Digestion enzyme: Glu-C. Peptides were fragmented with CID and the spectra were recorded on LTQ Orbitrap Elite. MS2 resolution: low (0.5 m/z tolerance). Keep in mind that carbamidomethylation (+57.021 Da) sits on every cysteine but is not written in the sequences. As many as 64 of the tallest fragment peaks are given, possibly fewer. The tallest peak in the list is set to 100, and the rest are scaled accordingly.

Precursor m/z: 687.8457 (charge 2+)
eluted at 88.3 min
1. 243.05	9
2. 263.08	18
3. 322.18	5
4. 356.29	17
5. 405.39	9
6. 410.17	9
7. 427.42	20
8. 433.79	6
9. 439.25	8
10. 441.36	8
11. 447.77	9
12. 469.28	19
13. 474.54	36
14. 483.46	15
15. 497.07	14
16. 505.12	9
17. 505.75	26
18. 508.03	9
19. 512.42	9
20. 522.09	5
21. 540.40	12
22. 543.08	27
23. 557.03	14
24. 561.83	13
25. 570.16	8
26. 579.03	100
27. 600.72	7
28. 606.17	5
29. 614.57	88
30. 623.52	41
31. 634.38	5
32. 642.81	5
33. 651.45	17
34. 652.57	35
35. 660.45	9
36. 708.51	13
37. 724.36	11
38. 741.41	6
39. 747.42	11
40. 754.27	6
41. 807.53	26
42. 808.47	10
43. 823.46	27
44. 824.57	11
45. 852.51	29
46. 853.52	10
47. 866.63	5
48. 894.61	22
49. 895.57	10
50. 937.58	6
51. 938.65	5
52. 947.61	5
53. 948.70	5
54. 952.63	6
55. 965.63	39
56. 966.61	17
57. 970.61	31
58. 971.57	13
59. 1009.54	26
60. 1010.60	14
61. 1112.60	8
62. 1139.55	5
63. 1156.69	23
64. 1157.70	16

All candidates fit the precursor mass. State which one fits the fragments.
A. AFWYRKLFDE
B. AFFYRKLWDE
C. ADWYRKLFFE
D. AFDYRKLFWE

AFWYRKLFDE, labeled A. b and y ions matched in the spectrum: 16 for A, 10 for B, 3 for C and 8 for D.

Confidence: 0.99
Interpreted peaks: 263.08 -> y2 | 410.17 -> y3 | 651.45 -> y5 | 807.53 -> y6 | 970.61 -> y7 | 1156.69 -> y8 | 579.03 -> y8++ | 652.57 -> y9++ | 405.39 -> b3 | 724.36 -> b5 | 852.51 -> b6 | 965.63 -> b7 | 483.46 -> b7++ | 1112.60 -> b8 | 557.03 -> b8++ | 614.57 -> b9++ | 634.38 -> y5-NH3 | 952.63 -> y7-H2O | 1139.55 -> y8-NH3 | 947.61 -> b7-H2O | 474.54 -> b7-H2O++ | 540.40 -> a4 | 937.58 -> a7 | 808.47 -> y6 iso1 | 853.52 -> b6 iso1 | 966.61 -> b7 iso1 | 971.57 -> y7 iso1 | 1157.70 -> y8 iso1